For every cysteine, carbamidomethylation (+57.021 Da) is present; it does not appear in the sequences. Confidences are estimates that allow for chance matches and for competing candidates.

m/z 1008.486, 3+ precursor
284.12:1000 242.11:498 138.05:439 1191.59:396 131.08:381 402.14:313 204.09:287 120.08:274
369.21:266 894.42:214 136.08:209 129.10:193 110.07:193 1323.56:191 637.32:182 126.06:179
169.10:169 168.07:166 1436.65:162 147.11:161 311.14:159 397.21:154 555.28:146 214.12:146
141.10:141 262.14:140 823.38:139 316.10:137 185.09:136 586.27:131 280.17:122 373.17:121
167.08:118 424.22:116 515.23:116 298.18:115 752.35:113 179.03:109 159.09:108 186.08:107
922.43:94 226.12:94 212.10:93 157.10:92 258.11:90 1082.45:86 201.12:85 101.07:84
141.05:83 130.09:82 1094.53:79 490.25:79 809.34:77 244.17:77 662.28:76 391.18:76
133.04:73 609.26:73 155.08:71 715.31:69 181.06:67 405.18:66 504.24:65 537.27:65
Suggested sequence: (+26.02)-SQCLAEIEHDNIPADLPSIAADFVEDK
Certainty: 0.85
Competing matches: none
Matched intensity: 60%
Backbone bonds with an ion: 16 of 26
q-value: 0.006
What each peak is:
284.12 → internal-PAD
242.11 → b2
1191.59 → y11
402.14 → b3
120.08 → imm. F
369.21 → internal-PSIA
894.42 → y8
129.10 → y1-18
110.07 → imm. H
1323.56 → b11
637.32 → y5
1436.65 → b12
147.11 → y1
397.21 → internal-IPAD
555.28 → internal-PSIAAD
214.12 → a2
262.14 → y2
823.38 → y7
586.27 → b5
280.17 → internal-LPS-18
373.17 → y3-18
515.23 → b4
298.18 → internal-LPS
752.35 → y6
258.11 → internal-AAD
101.07 → imm. Q
130.09 → y1-17
490.25 → y4
662.28 → b11^2
391.18 → y3
133.04 → imm. C(cam)
715.31 → b6
405.18 → internal-AADF

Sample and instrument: The analysed material came from Rattus norvegicus. Conditions of this sample: method: nanoLC-MS/MS, data-dependent acquisition, label-free. Proteolysis: trypsin.